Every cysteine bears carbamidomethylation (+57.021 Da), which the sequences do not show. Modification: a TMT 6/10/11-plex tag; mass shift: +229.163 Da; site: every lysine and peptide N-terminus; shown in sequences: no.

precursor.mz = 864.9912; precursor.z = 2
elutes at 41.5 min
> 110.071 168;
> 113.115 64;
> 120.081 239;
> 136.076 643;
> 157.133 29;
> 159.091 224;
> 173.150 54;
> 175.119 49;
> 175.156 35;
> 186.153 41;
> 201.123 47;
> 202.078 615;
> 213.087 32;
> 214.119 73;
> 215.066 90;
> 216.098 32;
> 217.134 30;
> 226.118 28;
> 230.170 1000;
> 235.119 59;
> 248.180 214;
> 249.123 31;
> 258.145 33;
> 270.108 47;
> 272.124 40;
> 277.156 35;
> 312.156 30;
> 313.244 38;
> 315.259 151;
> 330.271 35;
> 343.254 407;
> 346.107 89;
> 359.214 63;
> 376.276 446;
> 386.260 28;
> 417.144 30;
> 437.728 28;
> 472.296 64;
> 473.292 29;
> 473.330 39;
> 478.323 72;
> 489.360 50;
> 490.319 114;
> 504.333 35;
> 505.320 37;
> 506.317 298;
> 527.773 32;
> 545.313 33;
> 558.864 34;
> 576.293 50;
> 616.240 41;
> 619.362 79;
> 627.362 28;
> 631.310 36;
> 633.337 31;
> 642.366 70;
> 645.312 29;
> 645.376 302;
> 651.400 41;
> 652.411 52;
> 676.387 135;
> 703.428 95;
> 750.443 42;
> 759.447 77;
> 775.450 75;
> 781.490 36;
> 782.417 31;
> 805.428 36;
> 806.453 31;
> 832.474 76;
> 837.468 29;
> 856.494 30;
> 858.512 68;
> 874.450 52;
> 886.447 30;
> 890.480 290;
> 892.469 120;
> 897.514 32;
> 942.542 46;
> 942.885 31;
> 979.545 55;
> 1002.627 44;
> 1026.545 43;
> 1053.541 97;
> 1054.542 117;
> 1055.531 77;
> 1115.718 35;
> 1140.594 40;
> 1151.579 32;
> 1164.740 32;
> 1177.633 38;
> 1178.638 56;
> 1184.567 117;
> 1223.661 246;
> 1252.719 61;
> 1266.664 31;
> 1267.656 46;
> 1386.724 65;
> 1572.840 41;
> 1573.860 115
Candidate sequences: {"LYPFFENVNK": 0.99}
Mods: only the fixed ones | Chemical formula: C78[13C]8H127N15[15N]2O20 | Calculated mass: 1727.9652 Da | Error: +1.5 ppm | Share of listed intensity explained: 42% | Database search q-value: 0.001 | Residues whose order the peaks leave open: P3-F4
Explained peaks: y1 (376.276) | y2 (490.319) | y4 (703.428) | y5 (832.474) | y6 (979.545) | y8 (1223.661) | y9 (1386.724) | b1 (343.254) | b2 (506.317) | b4 (750.443) | b5 (897.514) | b6 (1026.545) | b7 (1140.594) | y2-17 (473.292) | a1 (315.259) | a2 (478.323) | Imm-F (120.081) | Imm-Y (136.076) | whole tag (230.170)

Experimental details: The sample was obtained from Chryseobacterium sp. P567. The sample: strain: WX1; material: cells; time: 24 h; medium: doxycycline degradation medium. Proteins were cut into peptides with trypsin. Precursors were fragmented using HCD; instrument: Orbitrap Exploris 480.